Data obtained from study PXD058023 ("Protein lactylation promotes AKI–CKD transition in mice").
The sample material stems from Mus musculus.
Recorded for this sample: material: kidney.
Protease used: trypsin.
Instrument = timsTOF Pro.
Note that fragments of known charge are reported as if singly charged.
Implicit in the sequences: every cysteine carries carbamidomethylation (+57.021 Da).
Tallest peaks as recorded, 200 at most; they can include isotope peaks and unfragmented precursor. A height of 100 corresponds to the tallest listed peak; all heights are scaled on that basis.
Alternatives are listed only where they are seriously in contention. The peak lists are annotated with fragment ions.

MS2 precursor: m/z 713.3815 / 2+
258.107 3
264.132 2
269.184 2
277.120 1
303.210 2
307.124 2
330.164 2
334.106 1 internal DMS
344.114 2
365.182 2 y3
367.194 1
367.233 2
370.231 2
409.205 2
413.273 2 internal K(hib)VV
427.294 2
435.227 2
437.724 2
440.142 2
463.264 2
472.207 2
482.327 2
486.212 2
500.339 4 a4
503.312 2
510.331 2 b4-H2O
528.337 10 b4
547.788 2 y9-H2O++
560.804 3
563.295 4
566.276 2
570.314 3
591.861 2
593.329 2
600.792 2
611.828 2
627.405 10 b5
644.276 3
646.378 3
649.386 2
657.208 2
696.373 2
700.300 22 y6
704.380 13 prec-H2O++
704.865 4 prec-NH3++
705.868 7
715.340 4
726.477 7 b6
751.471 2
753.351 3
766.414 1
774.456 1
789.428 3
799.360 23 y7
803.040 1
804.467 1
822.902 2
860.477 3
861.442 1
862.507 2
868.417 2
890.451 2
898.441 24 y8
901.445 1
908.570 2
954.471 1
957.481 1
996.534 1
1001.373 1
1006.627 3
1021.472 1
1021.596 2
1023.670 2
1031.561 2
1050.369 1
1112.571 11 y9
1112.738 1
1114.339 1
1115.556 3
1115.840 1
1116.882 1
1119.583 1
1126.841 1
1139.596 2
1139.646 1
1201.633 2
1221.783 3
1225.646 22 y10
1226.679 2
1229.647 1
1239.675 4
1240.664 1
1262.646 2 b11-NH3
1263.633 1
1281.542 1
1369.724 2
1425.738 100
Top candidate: SIIK(hib)VVGYDMSK
Estimated confidence: fairly confident
Molecular formula: C64H108N14O20S
Monoisotopic mass: 1424.7585 Da
Precursor mass error: -7.0 ppm
Cleavages seen: 6 of 11
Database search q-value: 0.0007
Species: Mus musculus
Order taken from the database: S1-I2, G7-D9, M10-K12